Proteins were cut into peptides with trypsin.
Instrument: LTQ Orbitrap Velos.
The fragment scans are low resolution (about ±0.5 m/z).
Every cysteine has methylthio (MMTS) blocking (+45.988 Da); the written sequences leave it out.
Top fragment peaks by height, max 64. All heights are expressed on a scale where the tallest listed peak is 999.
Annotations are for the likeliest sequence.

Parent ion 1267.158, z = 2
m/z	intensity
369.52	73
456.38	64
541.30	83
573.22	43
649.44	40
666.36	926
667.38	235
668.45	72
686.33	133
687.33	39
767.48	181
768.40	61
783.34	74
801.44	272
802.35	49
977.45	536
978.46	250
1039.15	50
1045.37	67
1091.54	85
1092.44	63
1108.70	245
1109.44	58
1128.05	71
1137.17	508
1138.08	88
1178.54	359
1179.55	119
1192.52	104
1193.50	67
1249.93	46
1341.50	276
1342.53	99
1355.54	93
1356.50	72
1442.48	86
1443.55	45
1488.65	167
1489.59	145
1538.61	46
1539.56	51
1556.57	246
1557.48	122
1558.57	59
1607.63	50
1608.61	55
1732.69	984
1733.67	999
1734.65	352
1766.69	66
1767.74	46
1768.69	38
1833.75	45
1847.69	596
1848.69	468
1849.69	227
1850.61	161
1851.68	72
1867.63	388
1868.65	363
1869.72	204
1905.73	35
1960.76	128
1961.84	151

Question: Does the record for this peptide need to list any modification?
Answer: Nope.

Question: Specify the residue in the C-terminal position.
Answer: Arginine, symbol R.

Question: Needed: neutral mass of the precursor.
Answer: It comes to 2532.301 Da, via (m/z − 1.00728) × 2.

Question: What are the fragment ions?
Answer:
456.38,y(4)
666.36,y(6) +PL
767.48,y(7) +T
977.45,y(9) +PL
1091.54,y(10) +N
1178.54,y(11) +S
1341.50,y(12) +Y
1488.65,y(13) +F
1732.69,y(15) +PF
1847.69,y(16) +D
1960.76,y(17) +I
1108.70,y(20)++ +PSA
1137.17,y(21)++ +G
573.22,b(6)
686.33,b(7) +I
801.44,b(8) +D
1045.37,b(10) +PF
1192.52,b(11) +F
1355.54,b(12) +Y
1442.48,b(13) +S
1556.57,b(14) +N
1766.69,b(16) +PL
1867.63,b(17) +T
649.44,y(6)-NH3
1128.05,y(21)-H2O++
783.34,b(8)-H2O
1538.61,b(14)-H2O
1539.56,b(14)-NH3
667.38,y(6) iso1
687.33,b(7) iso1
768.40,y(7) iso1
802.35,b(8) iso1
978.46,y(9) iso1
1092.44,y(10) iso1
1179.55,y(11) iso1
1342.53,y(12) iso1
1356.50,b(12) iso1
1443.55,b(13) iso1
1489.59,y(13) iso1
1557.48,b(14) iso1
1733.67,y(15) iso1
1767.74,b(16) iso1
1848.69,y(16) iso1
1868.65,b(17) iso1
1961.84,y(17) iso1

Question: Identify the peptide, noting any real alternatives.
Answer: FIGPSAIDPFFYSNPLTPLSPPR
Confidence: 99%
Next best: none close

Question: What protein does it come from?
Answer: Uncharacterized protein (BEMITA_LOCUS9053, A0A9P0F5A9), residues 127 to 149.

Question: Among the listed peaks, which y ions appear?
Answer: y4, y6, y7, y9, y10, y11, y12, y13, y15, y16, y17, y20 and y21.